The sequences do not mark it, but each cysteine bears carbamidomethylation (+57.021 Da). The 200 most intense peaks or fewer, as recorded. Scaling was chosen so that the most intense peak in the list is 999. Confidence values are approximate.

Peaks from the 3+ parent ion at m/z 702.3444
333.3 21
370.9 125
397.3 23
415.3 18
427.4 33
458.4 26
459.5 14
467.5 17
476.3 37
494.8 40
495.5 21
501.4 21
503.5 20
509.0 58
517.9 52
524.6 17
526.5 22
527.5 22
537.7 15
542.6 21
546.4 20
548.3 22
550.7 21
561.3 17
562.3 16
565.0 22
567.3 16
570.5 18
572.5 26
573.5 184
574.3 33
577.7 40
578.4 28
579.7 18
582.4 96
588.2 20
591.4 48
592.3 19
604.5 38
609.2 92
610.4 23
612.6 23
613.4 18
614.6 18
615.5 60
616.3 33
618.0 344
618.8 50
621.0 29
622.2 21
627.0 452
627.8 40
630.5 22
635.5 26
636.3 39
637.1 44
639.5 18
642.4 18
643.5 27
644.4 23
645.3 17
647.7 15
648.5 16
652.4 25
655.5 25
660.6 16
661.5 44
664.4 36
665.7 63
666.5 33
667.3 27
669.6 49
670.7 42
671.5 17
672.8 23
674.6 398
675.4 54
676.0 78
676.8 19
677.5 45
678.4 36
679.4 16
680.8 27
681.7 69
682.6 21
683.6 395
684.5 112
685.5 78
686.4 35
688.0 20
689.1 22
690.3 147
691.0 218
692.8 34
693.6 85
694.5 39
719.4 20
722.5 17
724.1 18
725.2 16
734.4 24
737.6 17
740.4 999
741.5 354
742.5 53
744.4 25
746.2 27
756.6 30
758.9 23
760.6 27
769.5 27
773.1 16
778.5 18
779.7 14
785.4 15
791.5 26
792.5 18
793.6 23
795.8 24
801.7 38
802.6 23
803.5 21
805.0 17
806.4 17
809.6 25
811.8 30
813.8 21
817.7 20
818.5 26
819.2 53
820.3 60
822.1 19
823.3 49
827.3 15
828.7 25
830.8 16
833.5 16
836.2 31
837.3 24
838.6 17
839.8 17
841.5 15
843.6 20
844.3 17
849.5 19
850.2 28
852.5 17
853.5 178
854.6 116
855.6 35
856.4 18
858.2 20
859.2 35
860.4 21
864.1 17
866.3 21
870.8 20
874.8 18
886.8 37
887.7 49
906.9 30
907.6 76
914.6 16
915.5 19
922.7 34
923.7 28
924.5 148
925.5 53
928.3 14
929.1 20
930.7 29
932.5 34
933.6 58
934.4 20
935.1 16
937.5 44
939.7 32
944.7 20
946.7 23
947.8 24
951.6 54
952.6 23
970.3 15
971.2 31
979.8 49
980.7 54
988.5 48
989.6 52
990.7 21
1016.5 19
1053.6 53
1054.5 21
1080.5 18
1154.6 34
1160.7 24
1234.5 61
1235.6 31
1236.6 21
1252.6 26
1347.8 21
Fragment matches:
  333.3 y2
  740.4 y5
  370.9 y5²⁺
  853.5 y6
  924.5 y7
  1053.6 y8
  1154.6 y9
  951.6 b8
  1252.6 b11
  627.0 b11²⁺
  683.6 b12²⁺
  582.4 b10-H2O²⁺
  618.0 b11-H2O²⁺
  674.6 b12-H2O²⁺
  741.5 y5 isotope
  854.6 y6 isotope
  925.5 y7 isotope
  952.6 b8 isotope
  1054.5 y8 isotope
Shortlist:
* EYSNKDTLTEALPYFWK [99%]
Elemental formula: C99H141N21O30; Calculated mass: 2104.0153 Da; Cleavages seen: 6 of 16; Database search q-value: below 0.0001; Observed mass: 2104.011 Da

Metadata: In terms of species, the sample is from Magallana gigas. Proteins were cut into peptides with trypsin. Low-resolution MS/MS; allow 0.5 m/z on fragment masses.